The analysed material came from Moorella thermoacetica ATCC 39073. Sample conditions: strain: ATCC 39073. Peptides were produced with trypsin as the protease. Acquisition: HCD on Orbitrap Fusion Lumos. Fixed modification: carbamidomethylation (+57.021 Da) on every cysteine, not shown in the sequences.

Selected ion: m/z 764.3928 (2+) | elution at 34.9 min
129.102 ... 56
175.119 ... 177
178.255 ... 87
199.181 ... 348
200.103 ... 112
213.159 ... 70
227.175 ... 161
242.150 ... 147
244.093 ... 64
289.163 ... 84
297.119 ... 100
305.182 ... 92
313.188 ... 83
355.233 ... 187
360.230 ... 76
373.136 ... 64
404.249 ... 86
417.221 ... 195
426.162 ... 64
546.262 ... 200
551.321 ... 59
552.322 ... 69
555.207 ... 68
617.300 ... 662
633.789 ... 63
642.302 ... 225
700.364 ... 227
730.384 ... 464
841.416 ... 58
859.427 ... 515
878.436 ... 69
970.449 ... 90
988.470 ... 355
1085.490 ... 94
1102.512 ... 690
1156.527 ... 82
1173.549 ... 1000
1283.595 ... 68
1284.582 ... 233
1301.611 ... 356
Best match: ILQANEEIAEQNR (almost certain, 99%)
Formula: C63H106N20O24; Calculated mass: 1526.7689 Da; Mass error: +1.4 ppm; Matched intensity: 84%; Cleavages seen: 11 of 12; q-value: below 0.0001; Order taken from the database: none
Peak labels:
175.119 → y1
289.163 → y2
417.221 → y3
546.262 → y4
617.300 → y5
730.384 → y6
859.427 → y7
988.470 → y8
1102.512 → y9
1173.549 → y10
1301.611 → y11
227.175 → b2
355.233 → b3
841.416 → y7-H2O
1085.490 → y9-NH3
1156.527 → y10-NH3
1283.595 → y11-H2O
1284.582 → y11-NH3
642.302 → y11-H2O^2
199.181 → a2
200.103 → internal-QA
242.150 → internal-LQ
244.093 → internal-NE
313.188 → internal-LQA
373.136 → internal-NEE